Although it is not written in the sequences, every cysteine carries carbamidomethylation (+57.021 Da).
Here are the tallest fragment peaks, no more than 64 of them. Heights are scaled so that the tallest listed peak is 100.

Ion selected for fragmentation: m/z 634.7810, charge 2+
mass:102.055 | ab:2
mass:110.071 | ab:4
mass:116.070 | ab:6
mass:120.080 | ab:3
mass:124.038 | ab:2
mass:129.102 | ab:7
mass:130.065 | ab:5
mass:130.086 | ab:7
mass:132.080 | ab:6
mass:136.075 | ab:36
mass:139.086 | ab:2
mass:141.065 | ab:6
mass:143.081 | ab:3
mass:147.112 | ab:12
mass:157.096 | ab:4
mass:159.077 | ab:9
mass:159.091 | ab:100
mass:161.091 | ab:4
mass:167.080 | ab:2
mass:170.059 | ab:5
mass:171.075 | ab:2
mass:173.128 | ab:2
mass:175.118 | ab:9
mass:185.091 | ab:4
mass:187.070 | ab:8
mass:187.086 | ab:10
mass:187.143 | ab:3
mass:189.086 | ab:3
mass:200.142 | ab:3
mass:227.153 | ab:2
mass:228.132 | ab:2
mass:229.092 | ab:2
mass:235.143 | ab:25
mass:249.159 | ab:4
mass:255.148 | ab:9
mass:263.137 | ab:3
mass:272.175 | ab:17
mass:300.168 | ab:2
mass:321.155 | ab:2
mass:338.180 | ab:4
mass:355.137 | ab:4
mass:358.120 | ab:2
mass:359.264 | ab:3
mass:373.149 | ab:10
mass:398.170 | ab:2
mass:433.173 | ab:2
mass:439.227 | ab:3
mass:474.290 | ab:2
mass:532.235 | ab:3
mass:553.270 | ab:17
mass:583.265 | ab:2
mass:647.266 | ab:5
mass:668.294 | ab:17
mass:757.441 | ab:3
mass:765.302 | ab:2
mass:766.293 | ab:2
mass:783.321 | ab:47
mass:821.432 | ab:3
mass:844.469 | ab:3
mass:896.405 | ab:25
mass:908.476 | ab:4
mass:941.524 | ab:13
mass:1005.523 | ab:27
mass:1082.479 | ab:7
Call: GEWIDDNTYR
P(correct): 99%
Monoisotopic mass: 1267.5469 Da
Precursor error: +0.4 ppm
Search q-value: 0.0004
Neutral mass: 1267.547 Da
Fragment ions: 175.118 y1, 338.180 y2, 439.227 y3, 553.270 y4, 668.294 y5, 783.321 y6, 896.405 y7, 1082.479 y8, 187.070 b2, 373.149 b3, 321.155 y2-NH3, 766.293 y6-NH3, 355.137 b3-H2O, 159.077 a2, 272.175 WI-CO internal, 300.168 WI internal, 102.055 imm. E, 136.075 imm. Y, 159.091 imm. W

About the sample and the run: The proteins were cleaved with trypsin. Instrument used: Q Exactive. Multiply charged fragments may be listed at their singly charged m/z, since the data were charge-deconvoluted.